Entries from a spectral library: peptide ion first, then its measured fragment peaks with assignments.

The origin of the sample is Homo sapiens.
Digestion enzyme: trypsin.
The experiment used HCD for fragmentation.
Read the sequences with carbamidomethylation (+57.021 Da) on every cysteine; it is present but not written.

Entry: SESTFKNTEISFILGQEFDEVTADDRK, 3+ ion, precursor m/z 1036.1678
120.0802(52) [imm F]
129.1017(20) [y1-H2O]
136.0749(9)
175.1183(15)
186.0868(14) [internal GQ]
189.0864(24) [a2]
217.0809(28) [b2]
235.1068(16) [internal SF]
258.1080(12) [internal QE]
290.1442(10)
299.1704(12) [internal LGQ]
303.2126(51) [y2]
315.1291(15) [internal GQE]
348.1903(15) [internal ISF]
387.1487(16) [b4-H2O]
418.2389(65) [y3]
458.2225(11) [internal NTEI]
503.7256(11) [b9-H2O++]
512.7294(11) [b9++]
533.2672(16) [y4]
552.2240(10) [b5]
560.2687(10) [b10-H2O++]
577.2575(9)
586.3207(10)
603.7834(31) [b11-H2O++]
604.3063(20) [y5]
612.7913(19) [b11++]
686.3280(9) [b12++]
705.3500(61) [y6]
718.3250(9) [y12-NH3++]
755.3447(14) [y13++]
794.3654(11) [b7]
804.4172(30) [y7]
820.4183(10)
895.4185(9) [b8]
915.4540(9) [y8-H2O]
933.4562(45) [y8]
1006.4420(10) [b9-H2O]
1024.4556(29) [b9]
1030.4896(9) [precursor-NH3+++]
1048.4873(44) [y9]
1067.4567(10)
1093.4716(11)
1137.5402(19) [b10]
1195.5537(53) [y10]
1206.5593(34) [b11-H2O]
1224.5698(23) [b11]
1306.5885(15) [y11-H2O]
1324.5947(44) [y11]
1326.6204(9)
1353.6272(11) [b12-H2O]
1371.6360(39) [b12]
1381.5782(13)
1435.6246(11) [y12-NH3]
1436.6377(11) [y12-NH3 isotope]
1452.6559(21) [y12]
1467.7214(8)
1484.7250(15) [b13]
1485.7465(9)
1492.6493(18) [y13-NH3]
1494.6818(9)
1509.6753(100) [y13]
1622.7584(51) [y14]
1735.8604(9)
Match probability: 0.99